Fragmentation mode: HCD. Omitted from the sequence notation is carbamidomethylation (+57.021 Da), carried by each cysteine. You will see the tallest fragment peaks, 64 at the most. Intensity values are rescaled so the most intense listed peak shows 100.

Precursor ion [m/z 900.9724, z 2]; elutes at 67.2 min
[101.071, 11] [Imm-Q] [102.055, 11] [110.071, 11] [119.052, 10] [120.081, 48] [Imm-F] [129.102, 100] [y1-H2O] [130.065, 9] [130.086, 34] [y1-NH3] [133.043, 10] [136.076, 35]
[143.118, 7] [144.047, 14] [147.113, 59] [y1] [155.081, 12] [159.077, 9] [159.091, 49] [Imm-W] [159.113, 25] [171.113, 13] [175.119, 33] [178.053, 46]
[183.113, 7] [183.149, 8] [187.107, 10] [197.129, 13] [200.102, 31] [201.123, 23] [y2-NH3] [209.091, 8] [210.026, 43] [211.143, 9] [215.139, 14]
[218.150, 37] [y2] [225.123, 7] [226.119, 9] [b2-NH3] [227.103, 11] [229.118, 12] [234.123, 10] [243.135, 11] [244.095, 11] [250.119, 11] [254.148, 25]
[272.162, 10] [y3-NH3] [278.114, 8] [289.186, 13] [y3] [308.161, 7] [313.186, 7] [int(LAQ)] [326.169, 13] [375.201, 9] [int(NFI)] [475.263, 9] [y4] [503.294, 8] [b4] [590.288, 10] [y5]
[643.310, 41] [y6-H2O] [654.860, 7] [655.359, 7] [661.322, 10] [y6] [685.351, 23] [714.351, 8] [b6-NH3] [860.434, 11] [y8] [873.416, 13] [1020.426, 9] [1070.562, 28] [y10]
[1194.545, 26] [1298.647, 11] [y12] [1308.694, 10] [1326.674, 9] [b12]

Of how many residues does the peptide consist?
16 residues long.

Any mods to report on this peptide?
No.

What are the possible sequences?
KNFINNPLAQADWAAK, probability 0.99

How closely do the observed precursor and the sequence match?
The calculated value is m/z 900.9732, and the resulting error is -0.9 ppm.

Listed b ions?
b4 and b12.

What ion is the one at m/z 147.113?
m/z 147.113 corresponds to y1, i.e. the last residue (K), charge 1+.